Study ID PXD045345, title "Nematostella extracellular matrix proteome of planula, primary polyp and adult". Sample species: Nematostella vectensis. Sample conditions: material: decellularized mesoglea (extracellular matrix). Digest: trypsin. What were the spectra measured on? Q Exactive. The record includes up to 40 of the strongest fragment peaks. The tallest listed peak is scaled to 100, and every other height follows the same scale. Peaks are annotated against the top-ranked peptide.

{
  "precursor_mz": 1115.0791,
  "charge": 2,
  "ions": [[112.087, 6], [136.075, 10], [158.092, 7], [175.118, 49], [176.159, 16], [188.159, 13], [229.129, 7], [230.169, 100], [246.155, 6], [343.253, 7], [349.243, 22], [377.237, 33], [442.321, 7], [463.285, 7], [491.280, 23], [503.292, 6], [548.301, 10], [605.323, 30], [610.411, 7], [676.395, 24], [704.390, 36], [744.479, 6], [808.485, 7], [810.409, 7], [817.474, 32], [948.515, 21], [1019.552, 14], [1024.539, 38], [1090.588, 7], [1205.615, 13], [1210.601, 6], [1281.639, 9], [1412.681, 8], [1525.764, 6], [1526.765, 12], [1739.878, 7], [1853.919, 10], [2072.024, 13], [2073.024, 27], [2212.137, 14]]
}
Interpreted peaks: 230.17 cleaved tag; 175.12 y1; 1024.54 y10; 704.39 b5; 377.24 b1; 817.47 b6; 605.32 b4; 676.40 a5; 491.28 b2; 349.24 a1; 948.52 b7; 1019.55 b8; 1205.62 b10; 548.30 b3; 136.08 imm. Y; 1281.64 y13; 1412.68 y14; 810.41 y8; 158.09 y1-NH3; 229.13 y2-NH3; 1090.59 b9; 463.29 a2; 503.29 y5; 112.09 imm. R-NH3; 1210.60 y12; 1525.76 y15; 246.16 y2
Sequence: [+229.1629]-FNGGVLMAADTLGSYGSLAR
P(correct): 99%
Formula: C95[13C]4H158N25[15N]O30S
Calculated mass: 2228.1462 Da
Precursor error: -1.2 ppm
Bonds covered: 14 of 19
Protein's organism: Nematostella vectensis
Residues whose order the peaks leave open: T11-L12, G13-Y15, G16-L18